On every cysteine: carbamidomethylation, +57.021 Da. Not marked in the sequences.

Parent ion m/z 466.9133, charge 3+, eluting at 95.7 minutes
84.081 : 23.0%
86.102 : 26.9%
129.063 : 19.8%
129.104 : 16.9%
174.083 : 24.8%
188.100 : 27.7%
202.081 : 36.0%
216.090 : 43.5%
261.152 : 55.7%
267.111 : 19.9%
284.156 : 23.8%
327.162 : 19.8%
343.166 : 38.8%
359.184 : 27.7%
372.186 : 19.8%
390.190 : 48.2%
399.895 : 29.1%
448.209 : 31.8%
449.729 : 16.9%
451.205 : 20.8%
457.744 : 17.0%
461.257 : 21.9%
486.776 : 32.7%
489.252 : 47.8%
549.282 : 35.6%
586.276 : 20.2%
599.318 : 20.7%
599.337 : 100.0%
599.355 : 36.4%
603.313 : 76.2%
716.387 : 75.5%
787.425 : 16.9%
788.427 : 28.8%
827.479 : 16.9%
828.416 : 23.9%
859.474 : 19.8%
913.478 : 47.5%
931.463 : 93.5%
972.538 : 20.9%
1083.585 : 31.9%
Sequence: NSPQLAN[+0.9840]RPTATK [toss-up]
Measured neutral mass: 1397.718 Da
Interpreted peaks:
  788.43 y7
  859.47 y8 +A
  972.54 y9 +L
  486.78 y9^2+
  599.34 y11^2+ +PQ
  202.08 b2 +NS
  129.10 y1-H2O
  1083.59 y10-NH3
  84.08 K-NH3 immonium

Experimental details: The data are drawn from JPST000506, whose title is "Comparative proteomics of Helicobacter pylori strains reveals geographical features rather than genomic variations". Sample details: organism: Helicobacter pylori. Enzymatic digestion was performed using trypsin.